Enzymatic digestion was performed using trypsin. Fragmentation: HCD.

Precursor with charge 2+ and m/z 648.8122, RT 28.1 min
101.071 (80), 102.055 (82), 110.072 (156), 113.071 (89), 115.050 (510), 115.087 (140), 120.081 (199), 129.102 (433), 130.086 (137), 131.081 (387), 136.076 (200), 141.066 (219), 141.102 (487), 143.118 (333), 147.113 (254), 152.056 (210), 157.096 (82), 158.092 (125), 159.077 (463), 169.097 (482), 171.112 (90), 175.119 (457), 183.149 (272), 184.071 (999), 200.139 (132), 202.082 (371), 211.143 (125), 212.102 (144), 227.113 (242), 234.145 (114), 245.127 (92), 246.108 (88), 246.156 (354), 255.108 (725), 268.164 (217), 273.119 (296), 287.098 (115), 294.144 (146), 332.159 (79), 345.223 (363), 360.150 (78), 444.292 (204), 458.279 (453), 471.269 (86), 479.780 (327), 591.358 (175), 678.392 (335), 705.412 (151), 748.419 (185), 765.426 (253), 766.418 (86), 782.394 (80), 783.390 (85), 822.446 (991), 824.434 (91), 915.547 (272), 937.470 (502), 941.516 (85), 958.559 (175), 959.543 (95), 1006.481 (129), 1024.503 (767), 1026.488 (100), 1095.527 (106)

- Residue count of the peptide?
  Residues: 13.

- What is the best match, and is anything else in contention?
  [Carbamyl]-ASASDGSSFVVAR (prob. 0.99)

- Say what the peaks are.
  184.07	b2-H2O
822.45	y8
1024.50	y10
255.11	b3-H2O
115.05	b1
937.47	y9
159.08	int(SA)
175.12	y1
131.08	int(SA-CO)
202.08	b2
345.22	y3
246.16	y2
678.39	y6
143.12	int(VA-CO)
273.12	b3
765.43	y7
141.07	int(SA-H2O)
444.29	y4
120.08	imm. F
591.36	y5
158.09	y1-NH3
245.13	a3
171.11	int(VA)
246.11	int(SAS)
360.15	b4

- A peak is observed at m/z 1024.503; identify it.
  At m/z 1024.503 the ion is y10, which denotes the last 10 residues (SDGSSFVVAR), charge 1+.

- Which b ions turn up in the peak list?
  b1, b2, b3 and b4.

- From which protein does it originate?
  Golgi-associated plant pathogenesis-related protein 1 (GLIPR2, Q9H4G4), residues 120 to 132.

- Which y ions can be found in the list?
  y1, y2, y3, y4, y5, y6, y7, y8, y9 and y10.